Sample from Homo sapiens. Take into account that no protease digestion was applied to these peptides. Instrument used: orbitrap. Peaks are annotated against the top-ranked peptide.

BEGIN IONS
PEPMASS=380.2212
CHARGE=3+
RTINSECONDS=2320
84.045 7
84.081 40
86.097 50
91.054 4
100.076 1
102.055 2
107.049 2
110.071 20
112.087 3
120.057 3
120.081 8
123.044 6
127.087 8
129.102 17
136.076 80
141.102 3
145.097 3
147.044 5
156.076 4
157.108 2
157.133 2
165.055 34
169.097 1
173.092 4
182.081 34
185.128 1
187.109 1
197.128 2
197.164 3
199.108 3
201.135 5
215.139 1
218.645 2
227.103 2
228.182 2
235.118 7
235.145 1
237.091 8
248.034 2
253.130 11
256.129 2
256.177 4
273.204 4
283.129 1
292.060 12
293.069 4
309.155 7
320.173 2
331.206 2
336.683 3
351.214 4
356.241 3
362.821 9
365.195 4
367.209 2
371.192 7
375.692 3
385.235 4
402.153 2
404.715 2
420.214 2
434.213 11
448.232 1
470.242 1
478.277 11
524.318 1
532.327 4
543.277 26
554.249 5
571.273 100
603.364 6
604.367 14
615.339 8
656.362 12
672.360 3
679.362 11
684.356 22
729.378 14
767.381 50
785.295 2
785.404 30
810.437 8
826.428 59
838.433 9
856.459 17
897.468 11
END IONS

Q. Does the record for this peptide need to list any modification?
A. Modifications to report: none.

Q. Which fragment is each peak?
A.
478.277	y4
615.339	y5
672.360	y6
336.683	y6(2+)
729.378	y7
365.195	y7(2+)
826.428	y8
897.468	y9
524.318	b6
197.128	b4-17(2+)
448.232	int. PGGHV
84.081	imm K-17
86.097	imm L/I
110.071	imm H
112.087	imm R-17
120.081	imm F

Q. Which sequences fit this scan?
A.
* KLAPGGHVGRF	0.99
Probable second peptide in the scan: RYNHITATY, charge 3, m/z 380.19; its peaks: y1 182.081, y2 283.129, b2 320.173, b3 434.213, b4 571.273, b5 684.356, b6 785.404